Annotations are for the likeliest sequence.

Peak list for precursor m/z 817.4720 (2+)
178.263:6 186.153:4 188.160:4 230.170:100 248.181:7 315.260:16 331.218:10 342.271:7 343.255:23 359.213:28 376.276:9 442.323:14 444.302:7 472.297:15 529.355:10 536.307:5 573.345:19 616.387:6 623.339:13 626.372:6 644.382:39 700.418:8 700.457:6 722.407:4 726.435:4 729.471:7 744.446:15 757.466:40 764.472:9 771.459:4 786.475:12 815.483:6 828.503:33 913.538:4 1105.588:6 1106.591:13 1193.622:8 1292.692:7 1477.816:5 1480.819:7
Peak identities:
intact tag 230.170
a1 315.260
b1 343.255
y1 376.276
b2 442.323
b3 529.355
y2 536.307
y3 623.339
y4 722.407
y9 1105.588
Top hit: (+229.16)-IVSPSGAAVSC(+57.02)K(+229.16)
How sure: 99%
Modifications: a TMT 6/10/11-plex tag on the N-terminus, carbamidomethylation on C11 and a TMT 6/10/11-plex tag on K12
Calculated monoisotopic mass: 1632.9275 Da
Precursor mass error: +1.2 ppm
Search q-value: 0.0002
Neutral mass: 1632.929 Da

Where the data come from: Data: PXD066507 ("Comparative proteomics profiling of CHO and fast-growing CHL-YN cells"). Origin (species): Cricetulus griseus. The study compares the proteomes of antibody-producing Chinese hamster lung (CHL-YN) cells, antibody-producing CHO-K1 cells and Chinese hamster lung tissue. The aim is to find which features of the fast-growing CHL-YN host come from the tissue and which are unique to the cell line. Biological triplicates of each group were TMT10plex-labelled, pooled and fractionated into 24 fractions, so each run holds all groups. For digestion, trypsin was used. Spectra were acquired by HCD fragmentation; the instrument was Orbitrap Fusion Lumos.